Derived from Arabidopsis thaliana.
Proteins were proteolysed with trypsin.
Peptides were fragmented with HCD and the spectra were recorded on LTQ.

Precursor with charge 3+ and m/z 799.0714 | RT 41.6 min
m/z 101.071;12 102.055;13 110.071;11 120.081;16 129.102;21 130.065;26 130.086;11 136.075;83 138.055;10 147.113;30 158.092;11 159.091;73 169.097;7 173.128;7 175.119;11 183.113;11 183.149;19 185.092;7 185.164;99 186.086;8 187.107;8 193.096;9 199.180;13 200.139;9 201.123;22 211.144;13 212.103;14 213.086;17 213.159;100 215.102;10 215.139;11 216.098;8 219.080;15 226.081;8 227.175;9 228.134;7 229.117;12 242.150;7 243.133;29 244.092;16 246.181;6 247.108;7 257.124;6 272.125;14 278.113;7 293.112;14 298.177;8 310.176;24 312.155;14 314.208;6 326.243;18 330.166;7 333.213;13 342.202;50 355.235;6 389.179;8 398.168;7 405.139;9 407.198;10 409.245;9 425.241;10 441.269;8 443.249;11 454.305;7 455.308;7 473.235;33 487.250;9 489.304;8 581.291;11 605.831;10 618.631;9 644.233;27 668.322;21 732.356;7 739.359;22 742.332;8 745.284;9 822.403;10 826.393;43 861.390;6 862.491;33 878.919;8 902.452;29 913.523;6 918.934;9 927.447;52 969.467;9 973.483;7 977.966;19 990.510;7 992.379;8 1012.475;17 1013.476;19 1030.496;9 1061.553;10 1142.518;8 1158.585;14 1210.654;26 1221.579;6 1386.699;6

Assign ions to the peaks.
y1 (147.11), y2 (246.18), y3 (333.21), y5 (489.30), y11 (1210.65), y11 2+ (605.83), y16 2+ (878.92), y17 2+ (927.45), y18 2+ (977.97), b2 (213.16), b3 (342.20), b4 (441.27), y1-H2O (129.10), y1-NH3 (130.09), y17-NH3 2+ (918.93), a2 (185.16), a3 (314.21), internal VTP (298.18), internal EVT-H2O (312.16), internal EVT (330.17), internal PNGE (398.17), internal LEVT (443.25), internal PNGEMD (644.23), immonium E (102.06), immonium H (110.07), immonium Y (136.08)

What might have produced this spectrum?
VLEVTPNGEMDPNHPLYGVSVK (99%)

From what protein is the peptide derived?
F-box/kelch-repeat protein At1g24800 (At1g24800, P0DI02), residues 198 to 219; number of other genes with the same peptide: 2.

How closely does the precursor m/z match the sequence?
From the calculated m/z, 799.0703, an error of +1.4 ppm follows.

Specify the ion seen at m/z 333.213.
The peak at m/z 333.213 is y3: the last 3 residues (SVK), charge 1+.